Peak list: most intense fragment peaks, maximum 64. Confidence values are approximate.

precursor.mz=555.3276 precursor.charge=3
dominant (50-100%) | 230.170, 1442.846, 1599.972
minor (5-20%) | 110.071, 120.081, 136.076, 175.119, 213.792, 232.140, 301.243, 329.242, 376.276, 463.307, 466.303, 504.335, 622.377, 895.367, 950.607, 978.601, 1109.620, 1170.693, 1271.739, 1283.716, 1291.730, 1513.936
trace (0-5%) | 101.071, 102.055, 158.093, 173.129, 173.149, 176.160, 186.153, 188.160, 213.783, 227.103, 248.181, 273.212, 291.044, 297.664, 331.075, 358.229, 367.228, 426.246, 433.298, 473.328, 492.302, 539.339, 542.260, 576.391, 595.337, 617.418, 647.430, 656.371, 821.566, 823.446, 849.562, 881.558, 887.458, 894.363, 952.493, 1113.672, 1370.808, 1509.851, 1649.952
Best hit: (tmt)-VYK(tmt)EM(ox)YK(tmt)
Reliability: strong, 90%
Mods: a TMT 6/10/11-plex tag on the N-terminus, a TMT 6/10/11-plex tag on K3, oxidation on M5 and a TMT 6/10/11-plex tag on K7
Chemical formula: C69[13C]12H129N12[15N]3O19S
Share of listed intensity explained: 26%
Observed mass: 1662.961 Da
Fragment assignments: {"y1": 376.276, "y2": 539.339, "b1": 329.242, "b2": 492.302, "b3": 849.562, "b4": 978.601, "y3-CH4SO": 622.377, "y6-CH4SO": 1271.739, "a1": 301.243, "a3": 821.566, "a4": 950.607, "imm E": 102.055, "imm Y": 136.076, "whole tag": 230.170}

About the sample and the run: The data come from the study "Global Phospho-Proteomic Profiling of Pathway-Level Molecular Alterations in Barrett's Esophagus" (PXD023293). Organism(s): Homo sapiens. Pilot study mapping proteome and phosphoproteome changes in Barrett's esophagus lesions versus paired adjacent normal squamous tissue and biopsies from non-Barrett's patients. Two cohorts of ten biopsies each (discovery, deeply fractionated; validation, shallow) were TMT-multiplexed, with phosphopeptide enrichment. Sample conditions: material: esophageal biopsy; multiplexed: Barrett's esophagus, paired adjacent normal and non-Barrett's control biopsies. Digest: trypsin. Spectrometer: Q Exactive HF-X. The software merged each recognised isotope cluster into one peak at charge 1.